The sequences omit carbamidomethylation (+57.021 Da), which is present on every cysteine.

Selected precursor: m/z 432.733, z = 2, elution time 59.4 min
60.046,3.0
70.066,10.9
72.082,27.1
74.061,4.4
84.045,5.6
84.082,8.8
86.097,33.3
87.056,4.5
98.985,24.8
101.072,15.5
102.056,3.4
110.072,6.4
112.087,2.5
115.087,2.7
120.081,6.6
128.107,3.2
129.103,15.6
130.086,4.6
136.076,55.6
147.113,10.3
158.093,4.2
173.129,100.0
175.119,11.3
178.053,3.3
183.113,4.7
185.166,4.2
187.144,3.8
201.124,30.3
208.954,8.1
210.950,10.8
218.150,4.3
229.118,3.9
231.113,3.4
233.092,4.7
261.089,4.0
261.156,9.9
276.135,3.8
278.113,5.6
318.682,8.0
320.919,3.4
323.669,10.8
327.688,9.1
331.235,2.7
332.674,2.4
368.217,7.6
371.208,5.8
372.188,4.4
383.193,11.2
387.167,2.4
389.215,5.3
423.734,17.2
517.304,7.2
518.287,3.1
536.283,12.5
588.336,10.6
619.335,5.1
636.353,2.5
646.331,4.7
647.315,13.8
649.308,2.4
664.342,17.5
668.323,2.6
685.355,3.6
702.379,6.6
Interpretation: SIQFQNK [0.99]
Modified residues: none; Monoisotopic mass: 863.4501 Da; Matched intensity: 48%; Backbone bonds with an ion: 5 of 6; Taxon: Saccharomyces cerevisiae; Observed mass: 863.451 Da
Identified fragments:
60.046,3.0 = a1
70.066,10.9 = n/a
72.082,27.1 = n/a
74.061,4.4 = n/a
84.045,5.6 = imm Q-NH3
84.082,8.8 = imm K-NH3
86.097,33.3 = imm L/I
87.056,4.5 = imm N
98.985,24.8 = n/a
101.072,15.5 = imm Q
102.056,3.4 = n/a
110.072,6.4 = n/a
112.087,2.5 = n/a
115.087,2.7 = n/a
120.081,6.6 = imm F
128.107,3.2 = n/a
129.103,15.6 = y1-H2O
130.086,4.6 = y1-NH3
136.076,55.6 = n/a
147.113,10.3 = y1
158.093,4.2 = n/a
173.129,100.0 = a2
175.119,11.3 = n/a
178.053,3.3 = n/a
183.113,4.7 = b2-H2O
185.166,4.2 = n/a
187.144,3.8 = n/a
201.124,30.3 = b2
208.954,8.1 = n/a
210.950,10.8 = n/a
218.150,4.3 = n/a
229.118,3.9 = n/a
231.113,3.4 = n/a
233.092,4.7 = n/a
261.089,4.0 = n/a
261.156,9.9 = y2
276.135,3.8 = internal QF
278.113,5.6 = n/a
318.682,8.0 = n/a
320.919,3.4 = n/a
323.669,10.8 = n/a
327.688,9.1 = n/a
331.235,2.7 = n/a
332.674,2.4 = y5^2
368.217,7.6 = n/a
371.208,5.8 = n/a
372.188,4.4 = y3-NH3
383.193,11.2 = n/a
387.167,2.4 = n/a
389.215,5.3 = y3
423.734,17.2 = n/a
517.304,7.2 = n/a
518.287,3.1 = n/a
536.283,12.5 = y4
588.336,10.6 = n/a
619.335,5.1 = n/a
636.353,2.5 = n/a
646.331,4.7 = n/a
647.315,13.8 = y5-NH3
649.308,2.4 = n/a
664.342,17.5 = y5
668.323,2.6 = n/a
685.355,3.6 = n/a
702.379,6.6 = n/a

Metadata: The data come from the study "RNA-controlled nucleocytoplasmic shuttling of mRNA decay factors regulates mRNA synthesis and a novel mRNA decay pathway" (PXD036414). Organism(s): Saccharomyces cerevisiae. Experimental condition: treatment: anti-FLAG pull-down (bait Xrn1-FLAG); extract: SDS-PAGE in-gel tryptic digest. Proteins were proteolysed with trypsin. Note that the data were acquired on Q Exactive with HCD fragmentation.